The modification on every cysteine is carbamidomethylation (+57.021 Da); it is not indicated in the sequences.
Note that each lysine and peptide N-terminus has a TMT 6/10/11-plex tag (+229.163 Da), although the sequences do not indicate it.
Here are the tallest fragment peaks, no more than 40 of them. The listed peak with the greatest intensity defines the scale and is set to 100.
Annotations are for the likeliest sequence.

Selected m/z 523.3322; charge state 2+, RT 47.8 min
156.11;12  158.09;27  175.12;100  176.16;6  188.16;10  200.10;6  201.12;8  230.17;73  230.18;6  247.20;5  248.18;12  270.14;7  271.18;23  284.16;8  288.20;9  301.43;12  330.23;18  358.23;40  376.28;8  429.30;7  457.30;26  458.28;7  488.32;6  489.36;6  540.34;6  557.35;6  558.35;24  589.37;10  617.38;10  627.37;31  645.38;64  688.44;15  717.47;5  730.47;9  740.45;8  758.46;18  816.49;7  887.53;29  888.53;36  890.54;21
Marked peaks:
| m/z | ion |
|---|---|
| 158.09 | y_1-NH3 |
| 175.12 | y_1 |
| 201.12 | internal-VT |
| 230.17 | tag ion |
| 271.18 | y_2-NH3 |
| 288.20 | y_2 |
| 330.23 | a_1 |
| 358.23 | b_1 |
| 429.30 | a_2 |
| 457.30 | b_2 |
| 488.32 | y_4 |
| 540.34 | b_3-H2O |
| 558.35 | b_3 |
| 589.37 | y_5 |
| 617.38 | a_4 |
| 627.37 | b_4-H2O |
| 645.38 | b_4 |
| 688.44 | y_6 |
| 730.47 | a_5 |
| 740.45 | b_5-H2O |
| 758.46 | b_5 |
Suggested sequence: QVTSLLR
Chance of being right: 99%
Modifications: only the fixed ones
Monoisotopic mass: 1044.6494 Da
Share of listed intensity explained: 72%
Cleavages seen: 6 of 6
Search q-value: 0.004
Source protein: E3 ubiquitin-protein ligase MYCBP2 (Mycbp2, Q7TPH6)
Protein positions: 4128-4134
Protein's organism: Mus musculus
Observed mass: 1044.650 Da
Order taken from the database: none

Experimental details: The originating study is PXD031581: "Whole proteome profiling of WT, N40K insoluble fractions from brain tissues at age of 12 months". Sample: Mus musculus. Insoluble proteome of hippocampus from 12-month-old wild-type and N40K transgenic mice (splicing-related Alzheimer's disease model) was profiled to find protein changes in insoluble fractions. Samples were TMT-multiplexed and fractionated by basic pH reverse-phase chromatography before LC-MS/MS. Sample details: run type: fraction series; material: hippocampus; time: 12 months of age; extract: RIPA-insoluble fraction (8 M urea, 2% SDS); tmt mix: wild type and N40K transgenic; fraction: 15. The enzyme used for digestion was trypsin. Setup: Q Exactive HF, HCD.